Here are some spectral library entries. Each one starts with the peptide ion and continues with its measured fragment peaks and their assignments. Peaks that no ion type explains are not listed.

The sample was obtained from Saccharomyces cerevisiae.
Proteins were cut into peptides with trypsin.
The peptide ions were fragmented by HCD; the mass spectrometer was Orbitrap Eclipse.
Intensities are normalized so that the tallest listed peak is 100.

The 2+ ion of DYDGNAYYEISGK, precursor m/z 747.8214
Mz 204.133 | y 8 | assignment y2
Mz 251.102 | y 100 | assignment a2
Mz 279.096 | y 21 | assignment b2
Mz 287.098 | y 6 | assignment internal DGN
Mz 291.165 | y 34 | assignment y3
Mz 376.109 | y 5 | assignment b3-18
Mz 394.125 | y 9 | assignment b3
Mz 404.249 | y 20 | assignment y4
Mz 527.210 | y 6 | assignment internal AYYE
Mz 533.290 | y 17 | assignment y5
Mz 548.159 | y 8 | assignment b5-17
Mz 619.204 | y 7 | assignment b6-17
Mz 636.228 | y 10 | assignment b6
Mz 696.354 | y 37 | assignment y6
Mz 930.455 | y 26 | assignment y8
Mz 1044.496 | y 10 | assignment y9
Mz 1101.516 | y 23 | assignment y10
Mz 1199.525 | y 9 | assignment y11-17
Mz 1216.544 | y 45 | assignment y11
Confidence: near certain

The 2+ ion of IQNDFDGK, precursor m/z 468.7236
Mz 204.133 | y 47 | assignment y2
Mz 225.122 | y 15 | assignment b2-17
Mz 230.077 | y 9 | assignment internal ND
Mz 242.149 | y 25 | assignment b2
Mz 319.160 | y 31 | assignment y3
Mz 403.176 | y 12 | assignment y7-18^2
Mz 412.176 | y 8 | assignment y7^2
Mz 466.228 | y 22 | assignment y4
Mz 581.255 | y 19 | assignment y5
Mz 678.270 | y 14 | assignment y6-17
Mz 695.298 | y 100 | assignment y6
Mz 805.349 | y 18 | assignment y7-18
Mz 806.331 | y 66 | assignment y7-17
Mz 823.355 | y 36 | assignment y7
Confidence: near certain